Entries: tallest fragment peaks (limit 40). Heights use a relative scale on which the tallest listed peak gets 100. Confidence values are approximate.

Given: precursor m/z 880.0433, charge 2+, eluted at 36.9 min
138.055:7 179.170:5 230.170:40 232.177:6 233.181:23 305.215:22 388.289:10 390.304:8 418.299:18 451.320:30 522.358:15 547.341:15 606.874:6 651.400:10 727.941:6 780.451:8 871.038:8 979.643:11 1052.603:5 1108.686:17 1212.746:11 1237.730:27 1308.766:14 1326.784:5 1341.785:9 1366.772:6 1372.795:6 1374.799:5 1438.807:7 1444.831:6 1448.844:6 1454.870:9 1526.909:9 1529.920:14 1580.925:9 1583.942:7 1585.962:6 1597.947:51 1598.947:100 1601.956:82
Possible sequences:
1. [TMTpro]-LEK[TMTpro]EEAK[TMTpro] (0.99)
Mods: a TMTpro tag on the N-terminus, a TMTpro tag on K3 and a TMTpro tag on K7; Formula: C60[13C]21H138N12[15N]6O23; Calculated monoisotopic mass: 1758.0709 Da; Precursor mass error: +0.7 ppm; Share of listed intensity explained: 33%; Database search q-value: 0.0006; Organism: Homo sapiens; Precursor neutral mass: 1758.072 Da; Order taken from the database: none
What each peak is: whole tag 305.215 | a1 390.304 | b1 418.299 | y1 451.320 | y2 522.358 | b2 547.341 | y5^2 606.874 | y3 651.400 | prec-H2O^2 871.038 | b3 979.643 | b4 1108.686 | y5 1212.746 | b5 1237.730 | b6 1308.766 | y6 1341.785

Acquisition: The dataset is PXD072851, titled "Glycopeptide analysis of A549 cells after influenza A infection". Recorded for this sample: organism: Homo sapiens; influenza A virus; strain: A549; material: cells; fraction: F14. The digest was prepared with trypsin. Fragmentation | HCD.